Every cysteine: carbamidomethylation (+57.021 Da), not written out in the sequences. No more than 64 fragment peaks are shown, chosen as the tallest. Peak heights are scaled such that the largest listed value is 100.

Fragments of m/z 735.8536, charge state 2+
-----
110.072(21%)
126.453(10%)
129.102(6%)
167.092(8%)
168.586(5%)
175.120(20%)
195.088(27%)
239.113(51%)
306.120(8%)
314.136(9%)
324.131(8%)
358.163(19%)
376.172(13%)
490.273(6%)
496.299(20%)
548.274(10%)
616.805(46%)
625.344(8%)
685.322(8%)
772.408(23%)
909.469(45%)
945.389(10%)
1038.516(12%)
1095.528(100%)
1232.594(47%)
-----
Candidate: THHGEHFEAHIR [99%]
Modified residues: none | Monoisotopic mass: 1469.6912 Da | Precursor error: +1.0 ppm | Intensity explained: 92% | Bonds covered: 9 of 11 | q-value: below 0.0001 | Source protein: glucokinase (SMACR_01265, A0A8S8ZXR2) | Species: Sordaria macrospora
Ions assigned:
imm(H): 110.072
int HG-CO: 167.092
y1: 175.120
int HG: 195.088
b2: 239.113
int HGE-H2O: 306.120
int HGE: 324.131
b3-H2O: 358.163
b3: 376.172
y4: 496.299
y9^2+: 548.274
y10^2+: 616.805
y5: 625.344
y11^2+: 685.322
y6: 772.408
y7: 909.469
y8: 1038.516
y9: 1095.528
y10: 1232.594

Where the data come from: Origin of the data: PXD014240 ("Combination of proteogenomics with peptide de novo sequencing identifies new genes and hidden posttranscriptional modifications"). The sample is from Sordaria macrospora. Sample details: strain: R19027 (wild type); genotype: wild type; genome: PRJNA391581; material: mycelium; time: 7 days; medium: BMM liquid medium; method: trypsin digestion, pH 8. Proteins were subjected to digestion with trypsin.